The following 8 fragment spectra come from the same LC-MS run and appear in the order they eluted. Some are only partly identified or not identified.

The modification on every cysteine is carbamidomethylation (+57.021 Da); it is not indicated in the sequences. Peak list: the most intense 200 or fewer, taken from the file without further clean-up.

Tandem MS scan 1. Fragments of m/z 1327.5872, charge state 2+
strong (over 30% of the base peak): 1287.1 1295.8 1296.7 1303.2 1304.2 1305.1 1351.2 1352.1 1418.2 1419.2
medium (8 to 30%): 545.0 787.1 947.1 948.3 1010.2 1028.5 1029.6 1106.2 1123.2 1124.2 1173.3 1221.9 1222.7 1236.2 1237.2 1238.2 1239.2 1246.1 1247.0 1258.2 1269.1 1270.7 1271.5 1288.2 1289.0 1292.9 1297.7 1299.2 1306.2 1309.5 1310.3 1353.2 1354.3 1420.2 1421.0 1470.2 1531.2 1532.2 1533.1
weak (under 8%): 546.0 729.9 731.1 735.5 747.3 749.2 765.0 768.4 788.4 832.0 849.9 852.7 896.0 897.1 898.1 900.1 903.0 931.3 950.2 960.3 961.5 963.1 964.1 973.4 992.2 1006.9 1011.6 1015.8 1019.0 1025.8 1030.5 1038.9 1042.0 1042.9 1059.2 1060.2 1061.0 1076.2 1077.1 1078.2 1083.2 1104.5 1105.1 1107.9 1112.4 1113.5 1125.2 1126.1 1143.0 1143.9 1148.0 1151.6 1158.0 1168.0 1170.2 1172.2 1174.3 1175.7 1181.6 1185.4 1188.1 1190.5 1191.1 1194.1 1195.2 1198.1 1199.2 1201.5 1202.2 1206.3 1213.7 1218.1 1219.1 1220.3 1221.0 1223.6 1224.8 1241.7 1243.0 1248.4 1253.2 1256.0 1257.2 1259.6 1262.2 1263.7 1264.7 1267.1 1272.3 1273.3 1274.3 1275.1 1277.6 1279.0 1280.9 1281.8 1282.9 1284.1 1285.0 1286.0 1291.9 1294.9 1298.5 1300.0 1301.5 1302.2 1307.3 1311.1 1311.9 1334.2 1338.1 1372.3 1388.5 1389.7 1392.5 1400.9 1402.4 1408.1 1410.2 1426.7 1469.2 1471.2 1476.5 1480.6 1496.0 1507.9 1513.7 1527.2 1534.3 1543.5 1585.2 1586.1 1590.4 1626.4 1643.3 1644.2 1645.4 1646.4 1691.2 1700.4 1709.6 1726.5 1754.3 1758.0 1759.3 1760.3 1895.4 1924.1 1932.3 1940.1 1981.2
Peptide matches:
1) LPGYGM(+15.99)CTNIIN(+0.98)GGLECGGQGPDTR (30%)
2) another sequence or form (70%)
Ion assignments: 545.0 (y5); 729.9 (y7); 787.1 (y8); 947.1 (y9); 1076.2 (y10); 1246.1 (y12); 1303.2 (y13); 1418.2 (y14); 1531.2 (y15); 1270.7 (y24 2+); 896.0 (b8); 1123.2 (b10); 1236.2 (b11); 1351.2 (b12); 1626.4 (y16-H2O); 1105.1 (b10-H2O); 1106.2 (b10-NH3); 1219.1 (b11-NH3); 1334.2 (b12-NH3); 1010.2 (b9 or y19 2+); 546.0 (y5 isotope); 731.1 (y7 isotope); 1077.1 (y10 isotope); 1237.2 (b11 isotope); 1532.2 (y15 isotope)

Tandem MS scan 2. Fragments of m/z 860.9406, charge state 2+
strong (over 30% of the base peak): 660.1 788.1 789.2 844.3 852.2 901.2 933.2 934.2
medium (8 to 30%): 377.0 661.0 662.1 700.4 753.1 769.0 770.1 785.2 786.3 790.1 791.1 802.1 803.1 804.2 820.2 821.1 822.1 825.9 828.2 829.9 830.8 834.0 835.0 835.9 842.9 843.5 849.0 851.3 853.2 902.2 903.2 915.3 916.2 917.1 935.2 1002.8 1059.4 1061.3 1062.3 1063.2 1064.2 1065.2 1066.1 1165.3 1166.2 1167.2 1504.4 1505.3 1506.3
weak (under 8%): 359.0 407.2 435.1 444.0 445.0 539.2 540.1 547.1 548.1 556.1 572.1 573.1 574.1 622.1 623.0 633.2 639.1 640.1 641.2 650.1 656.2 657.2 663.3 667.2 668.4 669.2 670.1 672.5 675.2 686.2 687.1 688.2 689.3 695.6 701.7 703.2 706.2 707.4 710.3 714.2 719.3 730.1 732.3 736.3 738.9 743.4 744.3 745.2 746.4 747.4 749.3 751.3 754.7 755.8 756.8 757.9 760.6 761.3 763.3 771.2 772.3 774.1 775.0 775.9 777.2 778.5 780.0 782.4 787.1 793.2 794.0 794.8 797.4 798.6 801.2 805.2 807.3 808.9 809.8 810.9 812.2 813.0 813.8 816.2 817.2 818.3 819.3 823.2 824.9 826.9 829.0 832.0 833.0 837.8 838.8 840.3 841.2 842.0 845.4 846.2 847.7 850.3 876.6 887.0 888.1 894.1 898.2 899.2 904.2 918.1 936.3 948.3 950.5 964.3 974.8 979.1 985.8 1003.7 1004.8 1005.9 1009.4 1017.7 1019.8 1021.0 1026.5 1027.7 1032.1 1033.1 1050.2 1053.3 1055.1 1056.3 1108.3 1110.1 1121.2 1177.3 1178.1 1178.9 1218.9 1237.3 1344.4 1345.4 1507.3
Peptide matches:
1) LAVSNATYIKPWCPT (99%)
Chemical formula: C79H121N19O22S | Order not shown by the fragments: L1-A6, P11-W12, C13-T15
Ion assignments: 377.0 (y3); 660.1 (y5); 788.1 (y6); 901.2 (y7); 1064.2 (y8); 1165.3 (y9); 556.1 (b6); 657.2 (b7); 820.2 (b8); 933.2 (b9); 1061.3 (b10); 1344.4 (b12); 770.1 (y6-H2O); 639.1 (b7-H2O); 802.1 (b8-H2O); 803.1 (b8-NH3); 915.3 (b9-H2O); 916.2 (b9-NH3); 661.0 (y5 isotope); 771.2 (y6-H2O isotope); 789.2 (y6 isotope); 804.2 (b8-NH3 isotope); 917.1 (b9-NH3 isotope); 934.2 (b9 isotope); 1062.3 (b10 isotope); 1065.2 (y8 isotope); 1166.2 (y9 isotope); 1345.4 (b12 isotope)

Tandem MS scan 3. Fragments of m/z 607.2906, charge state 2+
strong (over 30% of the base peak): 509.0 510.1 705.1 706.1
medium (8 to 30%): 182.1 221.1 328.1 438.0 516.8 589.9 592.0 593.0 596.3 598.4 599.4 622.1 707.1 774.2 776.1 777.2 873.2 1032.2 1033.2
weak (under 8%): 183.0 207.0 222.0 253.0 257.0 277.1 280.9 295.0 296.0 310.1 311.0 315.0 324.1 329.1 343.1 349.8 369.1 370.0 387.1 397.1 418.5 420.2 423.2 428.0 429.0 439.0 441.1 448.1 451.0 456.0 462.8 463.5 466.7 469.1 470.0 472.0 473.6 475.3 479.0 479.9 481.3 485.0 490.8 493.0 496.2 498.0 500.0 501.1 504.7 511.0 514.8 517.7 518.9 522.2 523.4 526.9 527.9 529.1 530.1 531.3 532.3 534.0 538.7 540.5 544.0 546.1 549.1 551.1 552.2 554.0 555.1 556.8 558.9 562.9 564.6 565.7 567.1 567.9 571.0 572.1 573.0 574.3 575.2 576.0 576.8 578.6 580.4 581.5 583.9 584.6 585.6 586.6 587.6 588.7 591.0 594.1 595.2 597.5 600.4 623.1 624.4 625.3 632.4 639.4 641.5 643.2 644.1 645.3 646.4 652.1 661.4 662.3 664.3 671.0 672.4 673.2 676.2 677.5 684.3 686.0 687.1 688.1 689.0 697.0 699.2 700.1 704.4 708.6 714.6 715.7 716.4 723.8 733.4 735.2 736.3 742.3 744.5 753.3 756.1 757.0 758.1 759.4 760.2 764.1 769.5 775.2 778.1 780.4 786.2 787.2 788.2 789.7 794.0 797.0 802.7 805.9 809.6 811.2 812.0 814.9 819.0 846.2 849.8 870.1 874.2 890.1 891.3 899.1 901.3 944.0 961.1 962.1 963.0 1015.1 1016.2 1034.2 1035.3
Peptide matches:
1) YADELIANAAY (99%)
Chemical formula: C55H80N12O19 | Order not shown by the fragments: Y1-E4, N8-A10
Ion assignments: 182.1 (y1); 438.0 (y4); 509.0 (y5); 622.1 (y6); 735.2 (y7); 479.0 (b4); 592.0 (b5); 705.1 (b6); 776.1 (b7); 1032.2 (b10); 873.2 (b8-NH3); 207.0 (a2); 598.4 (precursor-H2O 2+); 439.0 (y4 isotope); 510.1 (y5 isotope); 593.0 (b5 isotope); 623.1 (y6 isotope); 706.1 (b6 isotope); 777.2 (b7 isotope); 874.2 (b8-NH3 isotope); 1033.2 (b10 isotope)

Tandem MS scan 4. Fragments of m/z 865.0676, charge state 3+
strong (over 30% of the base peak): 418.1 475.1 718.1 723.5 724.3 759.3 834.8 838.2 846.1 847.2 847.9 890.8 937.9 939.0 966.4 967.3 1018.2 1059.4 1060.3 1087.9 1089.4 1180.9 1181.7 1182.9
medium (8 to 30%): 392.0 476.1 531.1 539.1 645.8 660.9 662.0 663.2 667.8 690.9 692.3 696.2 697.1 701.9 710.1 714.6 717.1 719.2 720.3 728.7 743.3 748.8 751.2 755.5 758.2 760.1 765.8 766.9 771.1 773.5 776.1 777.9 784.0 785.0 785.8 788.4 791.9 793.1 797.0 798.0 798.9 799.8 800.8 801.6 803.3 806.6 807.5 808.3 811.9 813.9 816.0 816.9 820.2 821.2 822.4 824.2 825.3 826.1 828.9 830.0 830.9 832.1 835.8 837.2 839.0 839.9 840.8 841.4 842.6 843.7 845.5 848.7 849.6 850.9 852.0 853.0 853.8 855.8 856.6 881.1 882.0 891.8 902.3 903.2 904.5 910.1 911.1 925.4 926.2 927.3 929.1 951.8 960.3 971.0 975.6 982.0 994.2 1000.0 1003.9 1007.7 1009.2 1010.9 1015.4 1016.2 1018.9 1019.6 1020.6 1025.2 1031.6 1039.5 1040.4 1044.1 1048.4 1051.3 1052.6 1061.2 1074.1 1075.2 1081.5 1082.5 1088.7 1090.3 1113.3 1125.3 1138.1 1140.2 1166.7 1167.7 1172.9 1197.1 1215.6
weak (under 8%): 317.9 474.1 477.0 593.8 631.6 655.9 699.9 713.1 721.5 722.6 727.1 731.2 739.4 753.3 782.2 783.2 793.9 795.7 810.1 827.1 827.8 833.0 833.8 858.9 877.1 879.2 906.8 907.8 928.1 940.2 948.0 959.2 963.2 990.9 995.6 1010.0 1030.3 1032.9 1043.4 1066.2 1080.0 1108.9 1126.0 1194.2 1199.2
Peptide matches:
1) M(+15.99)VAAGAEHSAAVTEAGELYGWGWGR as its M+1 isotope (55%)
2) another sequence or form (45%)
Ion assignments: 418.1 (y3); 475.1 (y4); 718.1 (y6); 690.9 (y12 2+); 1074.1 (y20 2+); 1138.1 (y22 2+); 759.3 (y22 3+); 317.9 (b3); 783.2 (b8); 799.8 (b17 2+); 937.9 (b19 2+); 966.4 (b20 2+); 1059.4 (b21 2+); 1087.9 (b22 2+); 1180.9 (b23 2+); 476.1 (y4 isotope); 719.2 (y6 isotope)

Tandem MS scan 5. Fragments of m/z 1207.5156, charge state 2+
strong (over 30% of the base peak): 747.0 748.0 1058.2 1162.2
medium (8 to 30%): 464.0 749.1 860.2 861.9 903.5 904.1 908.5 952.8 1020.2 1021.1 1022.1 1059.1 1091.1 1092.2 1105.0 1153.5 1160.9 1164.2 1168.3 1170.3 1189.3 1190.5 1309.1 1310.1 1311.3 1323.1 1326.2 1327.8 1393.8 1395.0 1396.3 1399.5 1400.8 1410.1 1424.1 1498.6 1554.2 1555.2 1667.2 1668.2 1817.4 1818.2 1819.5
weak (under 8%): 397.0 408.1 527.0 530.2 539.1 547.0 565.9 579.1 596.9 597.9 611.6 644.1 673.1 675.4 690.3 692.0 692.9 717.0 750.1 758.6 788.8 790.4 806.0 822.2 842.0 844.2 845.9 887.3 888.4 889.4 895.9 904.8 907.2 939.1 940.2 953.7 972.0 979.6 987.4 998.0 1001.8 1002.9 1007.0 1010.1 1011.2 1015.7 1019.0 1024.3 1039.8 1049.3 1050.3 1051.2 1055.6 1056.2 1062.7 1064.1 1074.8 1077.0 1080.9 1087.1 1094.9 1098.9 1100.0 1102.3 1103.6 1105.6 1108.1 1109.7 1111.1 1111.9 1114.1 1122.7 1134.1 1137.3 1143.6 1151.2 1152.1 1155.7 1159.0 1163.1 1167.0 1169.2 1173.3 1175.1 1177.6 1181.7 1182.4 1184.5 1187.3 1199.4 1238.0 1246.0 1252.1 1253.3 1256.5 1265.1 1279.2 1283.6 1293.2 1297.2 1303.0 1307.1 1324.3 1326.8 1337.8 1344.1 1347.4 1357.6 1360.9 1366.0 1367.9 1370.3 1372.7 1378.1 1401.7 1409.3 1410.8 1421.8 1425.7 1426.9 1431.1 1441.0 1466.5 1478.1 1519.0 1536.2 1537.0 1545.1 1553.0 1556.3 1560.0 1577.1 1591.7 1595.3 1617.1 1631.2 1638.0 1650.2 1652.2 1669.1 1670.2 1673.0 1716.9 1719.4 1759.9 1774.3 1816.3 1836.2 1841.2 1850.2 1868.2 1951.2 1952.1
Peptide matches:
1) LGEPAETYEDFAACLPAN(+0.98)ECR (95%)
Chemical formula: C102H152N26O38S2 | Order not shown by the fragments: L1-E3, A5-E6, T7-D10, P16-N18, E19-R21
Ion assignments: 464.0 (y3); 747.0 (y6); 860.2 (y7); 1020.2 (y8); 1091.1 (y9); 1162.2 (y10); 1309.1 (y11); 1817.4 (y15); 1058.2 (y18 2+); 397.0 (b4); 1323.1 (b12); 1554.2 (b14); 748.0 (y6 isotope); 1021.1 (y8 isotope); 1163.1 (y10 isotope); 1310.1 (y11 isotope); 1324.3 (b12 isotope); 1818.2 (y15 isotope)

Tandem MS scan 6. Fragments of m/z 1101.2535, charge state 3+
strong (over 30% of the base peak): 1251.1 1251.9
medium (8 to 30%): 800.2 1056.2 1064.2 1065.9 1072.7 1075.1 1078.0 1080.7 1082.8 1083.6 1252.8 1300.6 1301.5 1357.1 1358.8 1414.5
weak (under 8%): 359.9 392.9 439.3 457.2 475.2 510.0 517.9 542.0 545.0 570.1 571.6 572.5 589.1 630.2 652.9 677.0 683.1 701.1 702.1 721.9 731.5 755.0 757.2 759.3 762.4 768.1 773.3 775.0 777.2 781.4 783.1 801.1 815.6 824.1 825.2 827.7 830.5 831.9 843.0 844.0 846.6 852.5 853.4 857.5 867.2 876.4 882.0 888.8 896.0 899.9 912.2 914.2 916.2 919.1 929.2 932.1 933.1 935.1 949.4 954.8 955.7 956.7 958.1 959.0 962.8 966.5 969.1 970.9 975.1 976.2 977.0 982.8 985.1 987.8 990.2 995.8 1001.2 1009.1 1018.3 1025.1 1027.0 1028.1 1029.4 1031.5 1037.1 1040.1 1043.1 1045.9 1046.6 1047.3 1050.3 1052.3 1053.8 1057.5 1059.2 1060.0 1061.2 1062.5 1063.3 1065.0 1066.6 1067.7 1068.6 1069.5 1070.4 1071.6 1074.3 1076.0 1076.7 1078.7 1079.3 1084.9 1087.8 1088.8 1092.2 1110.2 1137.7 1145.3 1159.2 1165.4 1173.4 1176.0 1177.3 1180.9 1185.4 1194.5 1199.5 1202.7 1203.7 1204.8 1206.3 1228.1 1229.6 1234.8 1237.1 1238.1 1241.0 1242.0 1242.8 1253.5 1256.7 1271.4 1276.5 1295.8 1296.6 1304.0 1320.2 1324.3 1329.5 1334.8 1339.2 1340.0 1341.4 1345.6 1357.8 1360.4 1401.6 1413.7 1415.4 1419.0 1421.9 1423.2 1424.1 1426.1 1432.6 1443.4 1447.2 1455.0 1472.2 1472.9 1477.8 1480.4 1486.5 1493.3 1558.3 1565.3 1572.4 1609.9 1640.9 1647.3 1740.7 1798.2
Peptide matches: not identified

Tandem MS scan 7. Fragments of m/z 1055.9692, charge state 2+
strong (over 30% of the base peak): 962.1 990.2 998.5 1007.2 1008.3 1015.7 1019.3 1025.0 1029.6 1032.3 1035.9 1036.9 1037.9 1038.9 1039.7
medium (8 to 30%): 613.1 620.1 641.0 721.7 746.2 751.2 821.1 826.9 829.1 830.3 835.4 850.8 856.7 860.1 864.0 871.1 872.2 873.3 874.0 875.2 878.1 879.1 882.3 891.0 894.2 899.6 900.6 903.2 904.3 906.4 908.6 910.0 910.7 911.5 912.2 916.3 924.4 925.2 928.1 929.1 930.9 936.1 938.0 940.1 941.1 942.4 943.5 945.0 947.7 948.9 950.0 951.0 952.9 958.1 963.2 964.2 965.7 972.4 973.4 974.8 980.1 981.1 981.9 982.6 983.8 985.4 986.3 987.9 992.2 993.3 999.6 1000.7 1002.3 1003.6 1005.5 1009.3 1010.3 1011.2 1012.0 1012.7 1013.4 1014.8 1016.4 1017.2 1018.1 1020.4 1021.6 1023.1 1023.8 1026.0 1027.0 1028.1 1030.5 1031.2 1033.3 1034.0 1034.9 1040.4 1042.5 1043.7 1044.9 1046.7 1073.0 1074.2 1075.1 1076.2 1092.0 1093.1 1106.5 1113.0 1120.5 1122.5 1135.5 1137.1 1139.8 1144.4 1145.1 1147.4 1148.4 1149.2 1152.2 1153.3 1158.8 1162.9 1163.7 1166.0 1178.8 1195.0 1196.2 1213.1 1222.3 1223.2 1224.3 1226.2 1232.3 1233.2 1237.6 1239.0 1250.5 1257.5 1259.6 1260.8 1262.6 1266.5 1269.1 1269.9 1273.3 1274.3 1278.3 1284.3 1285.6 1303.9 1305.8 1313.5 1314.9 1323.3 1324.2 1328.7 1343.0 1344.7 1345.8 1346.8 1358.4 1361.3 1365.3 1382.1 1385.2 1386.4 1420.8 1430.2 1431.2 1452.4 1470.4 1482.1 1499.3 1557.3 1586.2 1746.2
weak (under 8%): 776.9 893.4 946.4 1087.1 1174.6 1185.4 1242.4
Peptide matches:
1) ESTDVEDLFIAHISGMDTM (35%)
2) another sequence or form (65%)
Ion assignments: 962.1 (y9); 963.2 (y9 isotope)

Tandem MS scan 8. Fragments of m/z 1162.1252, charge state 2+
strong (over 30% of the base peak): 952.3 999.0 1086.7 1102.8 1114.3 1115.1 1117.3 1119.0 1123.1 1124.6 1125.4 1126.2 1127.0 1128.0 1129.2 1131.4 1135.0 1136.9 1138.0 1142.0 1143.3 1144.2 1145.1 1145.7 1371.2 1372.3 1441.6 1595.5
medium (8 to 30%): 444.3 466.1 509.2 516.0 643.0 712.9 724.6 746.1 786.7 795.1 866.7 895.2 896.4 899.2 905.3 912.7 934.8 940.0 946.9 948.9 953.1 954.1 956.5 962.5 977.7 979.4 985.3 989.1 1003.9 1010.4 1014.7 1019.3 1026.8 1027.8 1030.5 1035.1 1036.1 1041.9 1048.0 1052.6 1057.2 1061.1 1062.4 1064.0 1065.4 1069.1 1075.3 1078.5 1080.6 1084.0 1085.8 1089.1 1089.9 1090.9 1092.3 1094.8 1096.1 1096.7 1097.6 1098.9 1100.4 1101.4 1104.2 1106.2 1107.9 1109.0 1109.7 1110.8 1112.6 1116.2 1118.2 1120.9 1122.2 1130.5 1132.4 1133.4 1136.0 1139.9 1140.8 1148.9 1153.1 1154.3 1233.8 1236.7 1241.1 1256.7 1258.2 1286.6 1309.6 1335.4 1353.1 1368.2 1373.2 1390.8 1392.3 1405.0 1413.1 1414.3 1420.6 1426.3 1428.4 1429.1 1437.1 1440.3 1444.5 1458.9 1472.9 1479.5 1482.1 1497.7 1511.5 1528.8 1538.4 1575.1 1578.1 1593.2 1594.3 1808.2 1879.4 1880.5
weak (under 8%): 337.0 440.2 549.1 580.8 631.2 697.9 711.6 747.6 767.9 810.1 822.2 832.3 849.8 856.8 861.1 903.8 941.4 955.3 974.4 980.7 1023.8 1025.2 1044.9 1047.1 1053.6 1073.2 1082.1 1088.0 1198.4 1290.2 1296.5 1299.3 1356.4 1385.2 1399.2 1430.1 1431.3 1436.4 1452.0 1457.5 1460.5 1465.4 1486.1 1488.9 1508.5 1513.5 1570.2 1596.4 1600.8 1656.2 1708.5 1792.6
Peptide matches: not identified

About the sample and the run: The proteins had been digested by trypsin. How were the ions fragmented? By CID. Fragment m/z values are accurate only to about 0.5.